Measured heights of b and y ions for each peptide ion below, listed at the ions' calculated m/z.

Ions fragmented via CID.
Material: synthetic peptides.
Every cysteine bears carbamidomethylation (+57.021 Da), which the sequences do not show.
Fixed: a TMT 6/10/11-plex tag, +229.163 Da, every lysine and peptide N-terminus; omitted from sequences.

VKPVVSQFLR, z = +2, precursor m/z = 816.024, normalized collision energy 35
x=288.203 y=2 [y2]
x=329.239 y=16 [b1]
x=435.271 y=3 [y3]
x=473.279 y=1 [y8²⁺]
x=491.347 y=9 [b5²⁺]
x=534.863 y=10 [b6²⁺]
x=563.330 y=4 [y4]
x=598.892 y=39 [b7²⁺]
x=650.362 y=18 [y5]
x=651.908 y=36 [y9²⁺]
x=672.426 y=87 [b8²⁺]
x=686.497 y=76 [b2]
x=728.968 y=45 [b9²⁺]
x=749.430 y=8 [y6]
x=783.549 y=16 [b3]
x=848.499 y=2 [y7]
x=882.618 y=12 [b4]
x=945.552 y=100 [y8]
x=981.686 y=22 [b5]
x=1068.718 y=9 [b6]
x=1196.777 y=11 [b7]
x=1302.810 y=43 [y9]
x=1343.845 y=12 [b8]
x=1456.929 y=43 [b9]

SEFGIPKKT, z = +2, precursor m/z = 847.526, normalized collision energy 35
x=317.202 y=3 [b1]
x=446.245 y=15 [b2]
x=466.321 y=10 [y4²⁺]
x=477.323 y=4 [y2]
x=522.863 y=2 [y5²⁺]
x=551.373 y=3 [y6²⁺]
x=593.313 y=10 [b3]
x=609.368 y=2 [b7²⁺]
x=624.908 y=13 [y7²⁺]
x=650.335 y=37 [b4]
x=689.429 y=5 [y8²⁺]
x=763.419 y=49 [b5]
x=787.997 y=55 [b8²⁺]
x=834.581 y=3 [y3]
x=860.472 y=2 [b6]
x=931.634 y=100 [y4]
x=1044.718 y=5 [y5]
x=1101.740 y=16 [y6]
x=1217.729 y=4 [b7]
x=1248.808 y=13 [y7]
x=1377.851 y=4 [y8]

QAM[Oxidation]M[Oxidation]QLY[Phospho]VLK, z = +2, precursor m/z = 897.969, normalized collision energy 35
x=358.229 y=62 [b1]
x=376.276 y=100 [y1]
x=429.266 y=54 [b2]
x=472.775 y=4 [y5²⁺]
x=489.360 y=51 [y2]
x=576.301 y=26 [b3]
x=588.428 y=48 [y3]
x=610.322 y=3 [y7²⁺]
x=683.839 y=2 [y8²⁺]
x=719.358 y=1 [y9²⁺]
x=723.337 y=21 [b4]
x=831.458 y=51 [y4]
x=851.395 y=32 [b5]
x=944.542 y=29 [y5]
x=964.479 y=26 [b6]
x=1072.600 y=4 [y6]
x=1207.509 y=23 [b7]
x=1219.636 y=31 [y7]
x=1306.577 y=29 [b8]
x=1366.671 y=15 [y8]
x=1419.661 y=70 [b9]
x=1437.708 y=42 [y9]

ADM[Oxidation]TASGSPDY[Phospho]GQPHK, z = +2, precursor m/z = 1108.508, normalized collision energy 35
x=376.276 y=26 [y1]
x=416.234 y=51 [b2]
x=513.335 y=2 [y2]
x=563.270 y=8 [b3]
x=610.387 y=83 [y3]
x=625.792 y=4 [y8²⁺]
x=664.317 y=11 [b4]
x=697.819 y=2 [y10²⁺]
x=735.354 y=27 [b5]
x=738.446 y=5 [y4]
x=741.335 y=5 [y11²⁺]
x=776.853 y=14 [y12²⁺]
x=795.467 y=46 [y5]
x=822.386 y=21 [b6]
x=827.377 y=2 [y13²⁺]
x=879.408 y=22 [b7]
x=900.895 y=7 [y14²⁺]
x=920.874 y=8 [b15²⁺]
x=958.408 y=48 [y15²⁺]
x=966.440 y=41 [b8]
x=1038.497 y=100 [y6]
x=1063.493 y=29 [b9]
x=1153.524 y=19 [y7]
x=1178.520 y=72 [b10]
x=1250.577 y=39 [y8]
x=1337.609 y=20 [y9]
x=1394.630 y=17 [y10]
x=1421.549 y=9 [b11]
x=1478.571 y=4 [b12]
x=1481.662 y=22 [y11]
x=1552.699 y=8 [y12]
x=1606.629 y=39 [b13]
x=1703.682 y=8 [b14]
x=1800.783 y=22 [y14]
x=1840.741 y=8 [b15]
x=1915.809 y=3 [y15]

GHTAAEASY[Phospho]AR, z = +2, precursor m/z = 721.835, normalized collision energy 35
x=246.156 y=3 [y2]
x=287.192 y=16 [b1]
x=324.131 y=2 [y5²⁺]
x=334.190 y=2 [b5²⁺]
x=388.652 y=4 [y6²⁺]
x=398.711 y=4 [b6²⁺]
x=424.251 y=21 [b2]
x=434.230 y=4 [b7²⁺]
x=459.689 y=6 [y8²⁺]
x=477.746 y=4 [b8²⁺]
x=489.186 y=6 [y3]
x=525.298 y=17 [b3]
x=576.218 y=23 [y4]
x=578.743 y=11 [y10²⁺]
x=596.335 y=37 [b4]
x=599.261 y=11 [b9²⁺]
x=634.779 y=22 [b10²⁺]
x=647.255 y=82 [y5]
x=667.372 y=100 [b5]
x=776.297 y=9 [y6]
x=796.415 y=59 [b6]
x=847.335 y=51 [y7]
x=867.452 y=19 [b7]
x=918.372 y=39 [y8]
x=954.484 y=8 [b8]
x=1019.419 y=38 [y9]
x=1156.478 y=13 [y10]
x=1197.514 y=10 [b9]
x=1268.551 y=23 [b10]

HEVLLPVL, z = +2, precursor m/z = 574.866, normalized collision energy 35
x=231.170 y=1 [y2]
x=328.223 y=46 [y3]
x=354.716 y=3 [b4²⁺]
x=411.258 y=10 [b5²⁺]
x=441.307 y=6 [y4]
x=459.784 y=20 [b6²⁺]
x=496.272 y=5 [b2]
x=509.318 y=44 [b7²⁺]
x=554.391 y=1 [y5]
x=595.340 y=3 [b3]
x=708.424 y=10 [b4]
x=821.508 y=100 [b5]
x=1017.629 y=2 [b7]

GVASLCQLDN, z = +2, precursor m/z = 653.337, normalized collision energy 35
x=248.088 y=73 [y2]
x=287.192 y=2 [b1]
x=361.172 y=38 [y3]
x=386.260 y=42 [b2]
x=457.297 y=84 [b3]
x=489.230 y=40 [y4]
x=544.329 y=100 [b4]
x=657.413 y=38 [b5]
x=762.345 y=24 [y6]
x=817.444 y=78 [b6]
x=849.377 y=31 [y7]
x=920.414 y=20 [y8]
x=945.503 y=87 [b7]
x=1019.483 y=2 [y9]
x=1058.587 y=80 [b8]
x=1173.614 y=31 [b9]

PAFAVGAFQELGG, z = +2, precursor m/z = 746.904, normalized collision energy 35
x=246.145 y=3 [y3]
x=398.260 y=9 [b2]
x=503.246 y=12 [y5]
x=545.328 y=21 [b3]
x=616.366 y=61 [b4]
x=650.314 y=30 [y6]
x=715.434 y=100 [b5]
x=721.352 y=15 [y7]
x=772.456 y=6 [b6]
x=778.373 y=27 [y8]
x=843.493 y=45 [b7]
x=877.441 y=21 [y9]
x=948.479 y=9 [y10]
x=990.561 y=30 [b8]
x=1095.547 y=12 [y11]
x=1118.620 y=9 [b9]
x=1247.662 y=15 [b10]